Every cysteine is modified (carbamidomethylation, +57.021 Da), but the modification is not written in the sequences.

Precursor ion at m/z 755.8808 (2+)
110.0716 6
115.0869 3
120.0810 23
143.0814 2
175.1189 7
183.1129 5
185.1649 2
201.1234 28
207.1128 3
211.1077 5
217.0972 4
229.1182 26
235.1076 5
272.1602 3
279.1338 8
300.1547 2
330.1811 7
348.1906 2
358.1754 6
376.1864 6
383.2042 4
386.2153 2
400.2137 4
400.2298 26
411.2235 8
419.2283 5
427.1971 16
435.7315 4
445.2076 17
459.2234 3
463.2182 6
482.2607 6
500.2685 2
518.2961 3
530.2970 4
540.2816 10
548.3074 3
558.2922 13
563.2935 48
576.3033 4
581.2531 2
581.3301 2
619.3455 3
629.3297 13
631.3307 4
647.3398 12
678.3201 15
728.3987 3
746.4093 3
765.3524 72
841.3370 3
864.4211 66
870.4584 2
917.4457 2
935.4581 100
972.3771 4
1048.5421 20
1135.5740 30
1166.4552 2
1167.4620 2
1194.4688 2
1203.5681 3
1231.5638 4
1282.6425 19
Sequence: EVFSLAVSDYPQR
Estimated confidence: 0.99
Other candidates: none close
Modified residues: none
Formula: C68H103N17O22
Source protein: Highly divergent homeobox (HDX, Q7Z353)
Residues: 264-276
Species: Homo sapiens
Measured neutral mass: 1509.747 Da
Fragment annotation: immonium F at 120.0810, y1 at 175.1189, a2 at 201.1234, FS-CO internal at 207.1128, b2-H2O at 211.1077, FS-H2O internal at 217.0972, b2 at 229.1182, FS internal at 235.1076, SLA internal at 272.1602, a3 at 348.1906, b3-H2O at 358.1754, b3 at 376.1864, y3-NH3 at 383.2042, y3 at 400.2298, FSLA internal at 419.2283, b4-H2O at 445.2076, y8-H2O(2+) at 459.2234, b4 at 463.2182, a5 at 548.3074, b5-H2O at 558.2922, y4 at 563.2935, b5 at 576.3033, a6 at 619.3455, b6-H2O at 629.3297, b6 at 647.3398, y5 at 678.3201, b7-H2O at 728.3987, b7 at 746.4093, y6 at 765.3524, y7 at 864.4211, y8-H2O at 917.4457, y8 at 935.4581, y9 at 1048.5421, y10 at 1135.5740, y11 at 1282.6425

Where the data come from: The biological source of the sample is Homo sapiens. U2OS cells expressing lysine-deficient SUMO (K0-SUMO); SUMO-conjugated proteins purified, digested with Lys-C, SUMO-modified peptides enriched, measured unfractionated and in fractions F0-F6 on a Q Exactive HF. Sample conditions: strain: U2OS; material: cells; extract: SUMO-modified peptides enriched; method: Q Exactive HF, unfractionated; fraction: unfractionated. The fragmentation method was HCD.